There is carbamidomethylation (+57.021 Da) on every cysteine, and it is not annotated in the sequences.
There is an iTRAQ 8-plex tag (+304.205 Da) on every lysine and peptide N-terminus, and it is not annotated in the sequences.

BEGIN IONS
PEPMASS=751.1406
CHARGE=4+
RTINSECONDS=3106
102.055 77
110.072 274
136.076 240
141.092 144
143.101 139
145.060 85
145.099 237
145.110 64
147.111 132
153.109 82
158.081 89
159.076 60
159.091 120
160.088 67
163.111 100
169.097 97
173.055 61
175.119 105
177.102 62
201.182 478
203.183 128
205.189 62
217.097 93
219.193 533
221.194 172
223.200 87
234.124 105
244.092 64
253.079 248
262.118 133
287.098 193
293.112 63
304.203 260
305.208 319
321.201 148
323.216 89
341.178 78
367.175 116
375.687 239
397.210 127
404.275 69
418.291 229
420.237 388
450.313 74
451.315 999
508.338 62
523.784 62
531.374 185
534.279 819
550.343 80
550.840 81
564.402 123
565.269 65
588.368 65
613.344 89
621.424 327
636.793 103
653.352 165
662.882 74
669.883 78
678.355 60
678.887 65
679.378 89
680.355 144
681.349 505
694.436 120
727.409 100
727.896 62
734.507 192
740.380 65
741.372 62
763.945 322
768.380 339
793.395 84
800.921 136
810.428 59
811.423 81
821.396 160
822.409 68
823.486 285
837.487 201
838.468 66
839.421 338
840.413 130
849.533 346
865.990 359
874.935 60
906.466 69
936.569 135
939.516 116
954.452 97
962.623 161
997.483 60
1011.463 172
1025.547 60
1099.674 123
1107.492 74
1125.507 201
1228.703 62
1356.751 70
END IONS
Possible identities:
1. DNFSANGNFGFGIQEHIDLGIK (prob. 0.99)
Mods: only the fixed ones
Elemental formula: C121[13C]14H205N35[15N]2O40
Theoretical neutral mass: 3000.5555 Da
Explained intensity: 46%
Backbone bonds with an ion: 18 of 21
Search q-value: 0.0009
Source protein: Ribosomal protein L11 (C7M84_007357, A0A423UAP1)
Neutral mass: 3000.533 Da
Order not shown by the fragments: N6-N8, G12-I13
Marked peaks: 102.06 -> immonium E, 110.07 -> immonium H, 159.08 -> int(SA), 234.12 -> int(NF-CO), 262.12 -> int(NF), 420.24 -> b1, 451.32 -> y1, 534.28 -> b2, 550.34 -> y7++, 550.84 -> y7++ isotope, 564.40 -> y2, 621.42 -> y3, 653.35 -> a3, 669.88 -> y9-H2O++, 678.89 -> y9++, 681.35 -> b3, 734.51 -> y4, 763.95 -> y11++, 768.38 -> b4, 811.42 -> a5, 821.40 -> b5-H2O, 837.49 -> y12++, 839.42 -> b5, 849.53 -> y5, 865.99 -> y13++, 939.52 -> y14++, 962.62 -> y6, 1011.46 -> b16-H2O++, 1099.67 -> y7, 1107.49 -> b8-NH3, 1228.70 -> y8

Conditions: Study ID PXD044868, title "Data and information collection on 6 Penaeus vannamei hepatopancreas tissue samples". Derived from Penaeus vannamei. Sample details: material: hepatopancreas; treatment: white spot syndrome virus infection; time: 12 h post infection. Proteolysis was carried out with trypsin. Spectra were acquired on Q Exactive HF.